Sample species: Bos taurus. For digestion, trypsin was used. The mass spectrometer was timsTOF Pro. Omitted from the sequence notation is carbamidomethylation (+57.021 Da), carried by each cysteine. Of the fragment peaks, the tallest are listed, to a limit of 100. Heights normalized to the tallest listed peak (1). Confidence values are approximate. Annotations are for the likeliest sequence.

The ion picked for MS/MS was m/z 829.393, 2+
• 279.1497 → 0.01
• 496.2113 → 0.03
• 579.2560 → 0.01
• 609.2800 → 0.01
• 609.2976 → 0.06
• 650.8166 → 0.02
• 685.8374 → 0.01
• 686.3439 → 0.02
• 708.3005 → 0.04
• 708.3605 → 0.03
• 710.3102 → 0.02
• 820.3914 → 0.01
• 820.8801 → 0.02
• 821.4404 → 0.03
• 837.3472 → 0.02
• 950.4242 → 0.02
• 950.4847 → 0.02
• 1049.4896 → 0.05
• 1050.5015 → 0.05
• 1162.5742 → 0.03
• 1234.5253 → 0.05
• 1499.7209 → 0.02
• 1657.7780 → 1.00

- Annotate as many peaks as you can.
  prec 1657.7780; b6 609.2976; y9 isotope 1050.5015; y9 1049.4896; y6 708.3005; y10 1162.5742; b5 496.2113; b7 708.3605; b8 821.4404; y12^2 isotope 686.3439; y13 1499.7209; prec-17^2 820.8801; y8 950.4242; y7 837.3472; b9 950.4847; y5 579.2560; prec-18^2 820.3914; y12^2 685.8374

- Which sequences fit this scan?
  - SAEAHLVLEEESSEK 99%